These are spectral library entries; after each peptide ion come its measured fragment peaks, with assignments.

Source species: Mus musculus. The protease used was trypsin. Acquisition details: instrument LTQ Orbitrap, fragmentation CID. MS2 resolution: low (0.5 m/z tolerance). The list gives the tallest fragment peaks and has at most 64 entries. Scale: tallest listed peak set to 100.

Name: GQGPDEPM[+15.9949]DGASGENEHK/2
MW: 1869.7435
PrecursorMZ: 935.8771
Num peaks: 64
392.0 6
420.3 9
437.2 7 b(5)-H2O
438.3 7
527.4 10 y(4)
548.2 4
549.1 7
566.2 16 b(6)-H2O
567.2 4
584.3 6 b(6)
644.3 8 y(12) 2+
699.7 13 y(13)-H2O 2+
713.3 12 y(6)
758.3 8
765.4 4
782.3 20 y(7)-H2O
800.3 34 y(7)
802.6 6
806.0 5
811.4 10
814.9 17 y(15) 2+
831.1 5
834.4 17 y(16)-H2O 2+
843.5 58 y(16) 2+
854.3 5 y(8)-NH3
862.9 7
871.4 9 y(8)
872.3 7
879.4 10
885.9 7
886.6 10
891.7 6
892.4 4
893.6 5
894.9 29
895.6 15
900.9 5
902.2 7
903.1 5
904.0 100
908.5 5
909.4 13
910.4 54 y(9)-H2O
911.5 12 y(9)-H2O iso1
917.8 30
918.6 46
919.4 5
943.3 4 b(9)
1043.4 12 y(10)
1141.4 4 b(12)-NH3
1158.5 5 b(12)
1159.4 4 b(12) iso1
1223.5 24
1269.5 18 y(12)-H2O
1270.4 7
1287.5 74 y(12)
1288.6 5 y(12) iso1
1334.5 5
1344.4 6 b(14)
1352.8 5
1380.6 5
1398.5 21 y(13)-H2O
1416.4 27 y(13)
1587.5 5 b(16)
Estimated confidence: 99%